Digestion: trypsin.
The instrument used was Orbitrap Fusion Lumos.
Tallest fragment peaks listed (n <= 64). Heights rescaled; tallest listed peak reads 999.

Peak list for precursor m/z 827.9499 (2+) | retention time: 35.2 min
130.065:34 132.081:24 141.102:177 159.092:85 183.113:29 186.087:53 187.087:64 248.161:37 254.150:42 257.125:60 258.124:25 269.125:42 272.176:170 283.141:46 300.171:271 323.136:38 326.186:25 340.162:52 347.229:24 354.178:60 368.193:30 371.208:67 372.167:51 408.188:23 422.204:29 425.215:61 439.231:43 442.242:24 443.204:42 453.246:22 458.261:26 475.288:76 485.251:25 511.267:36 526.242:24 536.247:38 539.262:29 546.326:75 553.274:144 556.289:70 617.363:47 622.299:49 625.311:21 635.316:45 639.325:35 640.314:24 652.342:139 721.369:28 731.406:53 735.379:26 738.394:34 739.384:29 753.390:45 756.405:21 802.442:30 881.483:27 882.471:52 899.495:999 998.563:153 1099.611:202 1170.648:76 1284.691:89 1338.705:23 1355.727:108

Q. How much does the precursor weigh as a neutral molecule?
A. Result 1653.885 Da; calc: (m/z − 1.00728) × 2.

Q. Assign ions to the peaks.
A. 248.161 = y2+ +TK | 347.229 = y3+ +V | 475.288 = y4+ +Q | 546.326 = y5+ +A | 617.363 = y6+ +A | 731.406 = y7+ +N | 802.442 = y8+ +A | 899.495 = y9+ +P | 998.563 = y10+ +V | 1099.611 = y11+ +T | 1170.648 = y12+ +A | 1284.691 = y13+ +N | 1355.727 = y14+ +A | 300.171 = b2+ +LW | 371.208 = b3+ +A | 485.251 = b4+ +N | 556.289 = b5+ +A | 756.405 = b7+ +TV | 458.261 = y4-NH3+ | 881.483 = y9-H2O+ | 882.471 = y9-NH3+ | 1338.705 = y14-NH3+ | 539.262 = b5-NH3+ | 639.325 = b6-H2O+ | 640.314 = b6-NH3+ | 738.394 = b7-H2O+ | 739.384 = b7-NH3+ | 272.176 = a2+ | 186.087 = int AN | 257.125 = int ANA | 258.124 = int WA | 283.141 = int PAN | 354.178 = int PANA | 372.167 = int WAN | 425.215 = int PANAA | 443.204 = int WANA | 553.274 = int PANAAQ | 159.092 = immonium W

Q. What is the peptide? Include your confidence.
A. LWANATVPANAAQVTK, secure, 98%

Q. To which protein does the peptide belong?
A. Probable zinc protease pqqL (PI172_0425, A0AAD1BGP7), residues 243 to 258; number of other genes with the same peptide: 12.

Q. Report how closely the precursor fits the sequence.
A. Using the theoretical m/z of 827.9492, one obtains an error of +0.8 ppm.

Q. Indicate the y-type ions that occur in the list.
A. y2, y3, y4, y5, y6, y7, y8, y9, y10, y11, y12, y13 and y14.